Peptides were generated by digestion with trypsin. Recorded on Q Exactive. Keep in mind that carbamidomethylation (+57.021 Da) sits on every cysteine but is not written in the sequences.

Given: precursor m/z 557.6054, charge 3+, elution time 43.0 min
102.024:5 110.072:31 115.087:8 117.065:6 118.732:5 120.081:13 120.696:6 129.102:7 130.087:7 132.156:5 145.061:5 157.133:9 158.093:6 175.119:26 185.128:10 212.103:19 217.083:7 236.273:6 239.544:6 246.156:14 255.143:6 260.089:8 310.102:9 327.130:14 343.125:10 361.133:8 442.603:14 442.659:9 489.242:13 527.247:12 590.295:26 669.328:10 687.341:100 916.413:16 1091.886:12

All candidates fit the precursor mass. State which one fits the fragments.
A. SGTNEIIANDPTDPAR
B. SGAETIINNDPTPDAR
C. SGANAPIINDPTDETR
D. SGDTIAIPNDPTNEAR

SGDTIAIPNDPTNEAR, labeled D.

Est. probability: 0.99
Ion assignments: a2 117.065; b2 145.061; int(IA-CO) 157.133; y1-NH3 158.093; y1 175.119; int(IA) 185.128; int(PN) 212.103; int(DT) 217.083; y2 246.156; b3 260.089; int(PND) 327.130; b4-H2O 343.125; b4 361.133; y4 489.242; b6-H2O 527.247; y5 590.295; y6-H2O 669.328; y6 687.341; y8 916.413